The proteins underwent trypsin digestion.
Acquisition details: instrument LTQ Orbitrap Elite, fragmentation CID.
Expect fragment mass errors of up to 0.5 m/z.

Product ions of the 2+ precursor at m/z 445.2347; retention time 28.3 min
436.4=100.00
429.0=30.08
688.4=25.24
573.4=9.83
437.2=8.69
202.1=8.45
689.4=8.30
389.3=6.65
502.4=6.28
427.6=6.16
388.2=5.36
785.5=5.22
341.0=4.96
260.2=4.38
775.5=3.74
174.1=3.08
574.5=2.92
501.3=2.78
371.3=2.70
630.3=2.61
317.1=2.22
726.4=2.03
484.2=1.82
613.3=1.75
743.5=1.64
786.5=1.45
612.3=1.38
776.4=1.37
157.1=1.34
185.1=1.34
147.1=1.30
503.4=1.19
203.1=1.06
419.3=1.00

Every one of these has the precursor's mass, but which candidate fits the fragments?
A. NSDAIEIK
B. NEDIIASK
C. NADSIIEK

It's A: NSDAIEIK.

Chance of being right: 99%
Fragment assignments: y1 +K 147.1, y2 +I 260.2, y3 +E 389.3, y4 +I 502.4, y5 +A 573.4, y6 +D 688.4, y7 +S 775.5, b2 +NS 202.1, b3 +D 317.1, b5 +AI 501.3, b6 +E 630.3, b2-17 185.1, b6-18 612.3, b7-17 726.4, a2 174.1, precursor-18^2+ 436.4, y4 iso1 503.4, y5 iso1 574.5, y6 iso1 689.4, y7 iso1 776.4